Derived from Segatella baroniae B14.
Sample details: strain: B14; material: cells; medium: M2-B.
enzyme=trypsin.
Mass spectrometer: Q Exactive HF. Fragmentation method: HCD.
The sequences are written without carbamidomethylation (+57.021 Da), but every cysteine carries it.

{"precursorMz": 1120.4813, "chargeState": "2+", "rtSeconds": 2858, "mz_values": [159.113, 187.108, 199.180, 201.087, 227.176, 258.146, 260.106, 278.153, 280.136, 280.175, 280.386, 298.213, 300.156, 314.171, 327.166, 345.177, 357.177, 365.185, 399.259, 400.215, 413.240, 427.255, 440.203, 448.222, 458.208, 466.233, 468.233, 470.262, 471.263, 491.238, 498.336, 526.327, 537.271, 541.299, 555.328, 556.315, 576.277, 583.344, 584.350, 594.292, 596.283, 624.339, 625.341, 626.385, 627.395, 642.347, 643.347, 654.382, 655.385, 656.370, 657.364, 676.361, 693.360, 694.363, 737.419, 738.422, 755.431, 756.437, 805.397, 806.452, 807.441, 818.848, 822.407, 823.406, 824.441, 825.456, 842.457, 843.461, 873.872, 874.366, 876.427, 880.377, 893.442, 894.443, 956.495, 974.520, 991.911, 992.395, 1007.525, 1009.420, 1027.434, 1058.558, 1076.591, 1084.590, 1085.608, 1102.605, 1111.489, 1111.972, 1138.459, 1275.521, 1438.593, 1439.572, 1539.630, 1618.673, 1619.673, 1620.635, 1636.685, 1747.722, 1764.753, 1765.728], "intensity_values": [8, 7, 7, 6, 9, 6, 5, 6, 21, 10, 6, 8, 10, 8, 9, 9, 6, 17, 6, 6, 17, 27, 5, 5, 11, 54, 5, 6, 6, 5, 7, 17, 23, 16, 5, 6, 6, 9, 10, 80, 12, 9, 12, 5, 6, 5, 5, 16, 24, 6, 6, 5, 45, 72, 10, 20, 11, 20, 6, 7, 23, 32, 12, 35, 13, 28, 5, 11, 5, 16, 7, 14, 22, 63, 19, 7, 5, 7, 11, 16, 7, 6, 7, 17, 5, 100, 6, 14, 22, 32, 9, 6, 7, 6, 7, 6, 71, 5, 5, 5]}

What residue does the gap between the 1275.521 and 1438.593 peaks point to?
Measured gap 163.072 versus residue mass 163.063: a match to tyrosine (Y).

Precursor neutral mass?
2238.948 Da = 2 × (m/z − 1.00728).

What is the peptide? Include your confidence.
SVASMQPTYHEEGNSMMANR
ID confidence: almost certain

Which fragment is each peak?
159.11 = a2 | 187.11 = b2 | 258.15 = b3 | 327.17 = b4-H2O | 345.18 = b4 | 458.21 = b5-H2O | 491.24 = y4 | 818.85 = y14++ | 873.87 = y15-H2O++ | 874.37 = y15-NH3++ | 880.38 = y8 | 991.91 = y17++ | 992.40 = y9-NH3 | 1009.42 = y9 | 1027.43 = y18++ | 1111.97 = prec-NH3++ | 1138.46 = y10 | 1275.52 = y11 | 1438.59 = y12 | 1539.63 = y13 | 1618.67 = b15 | 1619.67 = y14-NH3 | 1636.69 = y14 | 1747.72 = y15-NH3 | 1764.75 = y15

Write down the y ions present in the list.
y4, y8, y9, y10, y11, y12, y13, y14, y15, y17 and y18.